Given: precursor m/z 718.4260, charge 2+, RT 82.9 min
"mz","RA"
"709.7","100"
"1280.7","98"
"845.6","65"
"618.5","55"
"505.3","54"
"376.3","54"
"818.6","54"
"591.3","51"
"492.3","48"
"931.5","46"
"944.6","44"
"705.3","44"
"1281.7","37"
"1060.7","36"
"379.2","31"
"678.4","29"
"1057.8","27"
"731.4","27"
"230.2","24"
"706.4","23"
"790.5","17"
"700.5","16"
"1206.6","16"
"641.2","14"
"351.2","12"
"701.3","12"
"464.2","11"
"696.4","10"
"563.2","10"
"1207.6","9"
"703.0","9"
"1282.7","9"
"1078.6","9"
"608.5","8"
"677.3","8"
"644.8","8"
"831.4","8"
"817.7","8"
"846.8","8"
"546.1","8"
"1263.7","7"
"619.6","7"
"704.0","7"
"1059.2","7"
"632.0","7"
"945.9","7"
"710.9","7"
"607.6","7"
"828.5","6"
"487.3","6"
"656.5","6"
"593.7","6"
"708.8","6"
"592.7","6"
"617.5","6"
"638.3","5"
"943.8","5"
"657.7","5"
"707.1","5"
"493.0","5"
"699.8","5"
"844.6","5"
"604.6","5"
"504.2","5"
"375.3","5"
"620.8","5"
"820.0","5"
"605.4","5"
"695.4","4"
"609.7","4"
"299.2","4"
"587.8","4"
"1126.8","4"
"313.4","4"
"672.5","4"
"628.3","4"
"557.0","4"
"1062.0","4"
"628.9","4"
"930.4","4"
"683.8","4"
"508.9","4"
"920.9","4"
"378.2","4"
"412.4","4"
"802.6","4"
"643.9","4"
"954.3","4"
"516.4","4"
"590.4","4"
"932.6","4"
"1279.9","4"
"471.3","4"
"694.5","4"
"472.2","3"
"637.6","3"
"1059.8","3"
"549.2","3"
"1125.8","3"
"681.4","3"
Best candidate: (+229.16)-C(+45.99)LVNLIEK(+229.16)
Certainty: very high, 99%
Mods: a TMT 6/10/11-plex tag on the N-terminus, methylthio (MMTS) blocking on C1 and a TMT 6/10/11-plex tag on K8; Theoretical neutral mass: 1434.8344 Da; Backbone bonds with an ion: 7 of 7; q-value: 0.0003; Protein match: Complement factor B (CFB, P00751)
Fragment matches: 376.3 [y1]; 505.3 [y2]; 618.5 [y3]; 731.4 [y4]; 845.6 [y5]; 944.6 [y6]; 1057.8 [y7]; 379.2 [b1]; 492.3 [b2]; 591.3 [b3]; 705.3 [b4]; 818.6 [b5]; 931.5 [b6]; 1060.7 [b7]; 487.3 [y2-H2O]; 828.5 [y5-NH3]; 351.2 [a1]; 464.2 [a2]; 563.2 [a3]; 790.5 [a5]; 709.7 [p-H2O++]; 619.6 [y3 13C]; 706.4 [b4 13C]; 846.8 [y5 13C]; 932.6 [b6 13C]

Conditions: The sample was taken from Homo sapiens. The sample: material: decellularised tumour scaffold; clinical group: myxoid liposarcoma. enzyme=trypsin. Mass spectrometer: Orbitrap Fusion. Fragmentation method: CID. Low-resolution MS/MS; allow 0.5 m/z on fragment masses.